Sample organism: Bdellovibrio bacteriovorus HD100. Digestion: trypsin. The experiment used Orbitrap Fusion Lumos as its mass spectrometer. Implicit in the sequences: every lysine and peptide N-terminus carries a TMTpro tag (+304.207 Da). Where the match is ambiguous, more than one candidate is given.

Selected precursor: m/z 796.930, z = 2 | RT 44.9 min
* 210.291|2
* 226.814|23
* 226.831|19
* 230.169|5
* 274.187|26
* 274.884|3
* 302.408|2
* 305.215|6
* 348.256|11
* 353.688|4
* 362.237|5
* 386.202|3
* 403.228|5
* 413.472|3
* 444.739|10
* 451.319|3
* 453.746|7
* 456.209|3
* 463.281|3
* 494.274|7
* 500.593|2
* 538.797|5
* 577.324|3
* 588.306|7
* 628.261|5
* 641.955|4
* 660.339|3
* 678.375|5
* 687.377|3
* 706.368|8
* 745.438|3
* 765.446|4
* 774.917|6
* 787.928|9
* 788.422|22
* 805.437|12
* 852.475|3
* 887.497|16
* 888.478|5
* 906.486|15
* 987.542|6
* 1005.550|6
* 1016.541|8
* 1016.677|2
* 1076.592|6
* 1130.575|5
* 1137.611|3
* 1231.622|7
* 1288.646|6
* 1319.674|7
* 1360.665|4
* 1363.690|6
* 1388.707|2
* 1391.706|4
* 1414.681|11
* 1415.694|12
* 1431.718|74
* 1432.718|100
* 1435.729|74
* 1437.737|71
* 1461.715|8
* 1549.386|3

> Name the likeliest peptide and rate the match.
GTNEVTVANEVR
Confidence: high, 99%

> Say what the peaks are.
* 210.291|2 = unknown
* 226.814|23 = unknown
* 226.831|19 = unknown
* 230.169|5 = unknown
* 274.187|26 = y2
* 274.884|3 = unknown
* 302.408|2 = unknown
* 305.215|6 = tag ion
* 348.256|11 = unknown
* 353.688|4 = unknown
* 362.237|5 = b1
* 386.202|3 = y3-NH3
* 403.228|5 = y3
* 413.472|3 = unknown
* 444.739|10 = unknown
* 451.319|3 = unknown
* 453.746|7 = unknown
* 456.209|3 = unknown
* 463.281|3 = b2
* 494.274|7 = unknown
* 500.593|2 = unknown
* 538.797|5 = unknown
* 577.324|3 = b3
* 588.306|7 = y5
* 628.261|5 = unknown
* 641.955|4 = unknown
* 660.339|3 = unknown
* 678.375|5 = a4
* 687.377|3 = y6
* 706.368|8 = b4
* 745.438|3 = unknown
* 765.446|4 = unknown
* 774.917|6 = unknown
* 787.928|9 = precursor-H2O²⁺
* 788.422|22 = y7
* 805.437|12 = b5
* 852.475|3 = unknown
* 887.497|16 = y8
* 888.478|5 = b6-H2O
* 906.486|15 = b6
* 987.542|6 = b7-H2O
* 1005.550|6 = b7
* 1016.541|8 = y9
* 1016.677|2 = unknown
* 1076.592|6 = b8
* 1130.575|5 = y10
* 1137.611|3 = unknown
* 1231.622|7 = y11
* 1288.646|6 = unknown
* 1319.674|7 = b10
* 1360.665|4 = unknown
* 1363.690|6 = unknown
* 1388.707|2 = unknown
* 1391.706|4 = unknown
* 1414.681|11 = unknown
* 1415.694|12 = unknown
* 1431.718|74 = unknown
* 1432.718|100 = unknown
* 1435.729|74 = unknown
* 1437.737|71 = unknown
* 1461.715|8 = unknown
* 1549.386|3 = unknown